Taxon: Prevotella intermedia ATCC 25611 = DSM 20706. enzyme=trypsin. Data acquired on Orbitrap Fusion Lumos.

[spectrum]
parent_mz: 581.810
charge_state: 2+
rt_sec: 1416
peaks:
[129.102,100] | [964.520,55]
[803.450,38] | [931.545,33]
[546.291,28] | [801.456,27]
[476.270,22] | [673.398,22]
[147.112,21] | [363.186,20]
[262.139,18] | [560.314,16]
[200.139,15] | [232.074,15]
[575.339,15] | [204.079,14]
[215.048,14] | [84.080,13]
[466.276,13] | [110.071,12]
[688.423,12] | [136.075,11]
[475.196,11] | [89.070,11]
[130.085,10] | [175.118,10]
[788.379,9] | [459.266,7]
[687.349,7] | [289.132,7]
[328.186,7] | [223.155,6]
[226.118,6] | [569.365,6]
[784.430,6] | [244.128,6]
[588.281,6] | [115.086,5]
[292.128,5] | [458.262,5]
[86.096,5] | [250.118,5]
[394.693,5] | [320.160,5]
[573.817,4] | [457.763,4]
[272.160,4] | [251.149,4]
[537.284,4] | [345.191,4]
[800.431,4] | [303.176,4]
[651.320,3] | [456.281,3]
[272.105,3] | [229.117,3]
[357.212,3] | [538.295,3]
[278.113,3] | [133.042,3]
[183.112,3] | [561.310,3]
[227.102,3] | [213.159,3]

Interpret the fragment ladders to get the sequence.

Neutral mass 1161.605 Da (precursor m/z 581.810, 2+).

y series, reading in from the C-terminus, initial value water plus a proton (19.018):
y1 147.112: +128.094 = K
y2 262.139: +115.027 = D
y3 363.186: +101.047 = T
y4 476.270: +113.084 = L/I
y5 575.339: +99.069 = V
y6 688.423: +113.084 = L/I
y7 803.450: +115.027 = D
y8 931.545: +128.095 = K
Step from the final y ion to the whole peptide (MH+): 231.07 = a gap that could be A + C(+57.02)

We read the b series from the N-terminus, starting from a proton (1.007):
b2 232.074: +231.067 = a gap that could be A + C(+57.02)
b4 475.196: +243.122 = a gap that could be D + K, or R + S
b5 588.281: +113.085 = L/I
b6 687.349: +99.068 = V
b7 800.431: +113.082 = L/I
Last b -> MH+ - H2O (whole peptide): 344.17 = unidentified residues

Putting the steps together: {231.067}KDLVLTDK. This is not a full sequence. Mass does not tell L from I, so L stands for either.

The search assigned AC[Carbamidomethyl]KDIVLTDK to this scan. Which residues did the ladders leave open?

231.067 Da is AC[Carbamidomethyl], whose residues add up to 231.068.
The whole peptide comes to 1161.606 Da, against 1161.605 measured.

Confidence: 99%
Fragment ions:
147.112,y1
262.139,y2
363.186,y3
476.270,y4
575.339,y5
688.423,y6
803.450,y7
931.545,y8
466.276,y8++
546.291,y9++
232.074,b2
475.196,b4
588.281,b5
687.349,b6
800.431,b7
129.102,y1-H2O
130.085,y1-NH3
244.128,y2-H2O
458.262,y4-H2O
457.763,y8-NH3++
537.284,y9-H2O++
204.079,a2
213.159,int IV
229.117,int DI
289.132,int C[Carbamidomethyl]K
328.186,int DIV
357.212,int KDI
456.281,int KDIV
84.080,imm. K-NH3
86.096,imm. L/I
133.042,imm. C(cam)
Apparently also in the isolation window: AKYQLTGVQR/2 at m/z 582.33, with y1 175.118, b2 200.139, y2 303.176, y4 459.266, y5 560.314, y6 673.398, y7 801.456, y8 964.520